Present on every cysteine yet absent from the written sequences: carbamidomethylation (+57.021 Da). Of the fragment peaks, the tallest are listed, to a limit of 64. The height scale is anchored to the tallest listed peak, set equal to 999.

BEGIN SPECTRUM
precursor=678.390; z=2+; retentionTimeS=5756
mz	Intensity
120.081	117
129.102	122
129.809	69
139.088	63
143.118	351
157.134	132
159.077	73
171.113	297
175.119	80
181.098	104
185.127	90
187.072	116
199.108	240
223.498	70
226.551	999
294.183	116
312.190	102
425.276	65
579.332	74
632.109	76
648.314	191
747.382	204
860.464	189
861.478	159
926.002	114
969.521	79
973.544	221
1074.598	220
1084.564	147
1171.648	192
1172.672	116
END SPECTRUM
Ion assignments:
y1	175.119
y4	648.314
y5	747.382
y6	860.464
y7	973.544
y8	1074.598
y9	1171.648
b2	185.127
a2	157.134
internal LPT-H2O	294.183
internal LPT	312.190
internal LPTL	425.276
immonium F	120.081
Possible identities:
1. ALPTLLVFYYR | near certain
Calculated monoisotopic mass: 1354.7649 Da
Matched intensity: 37%
Backbone bonds with an ion: 7 of 10
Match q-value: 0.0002
Observed mass: 1354.765 Da

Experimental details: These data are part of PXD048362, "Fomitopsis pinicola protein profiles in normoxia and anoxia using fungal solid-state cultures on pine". Source species: Fomitopsis pinicola. Cleavage enzyme: trypsin. Instrument | Orbitrap Exploris 480.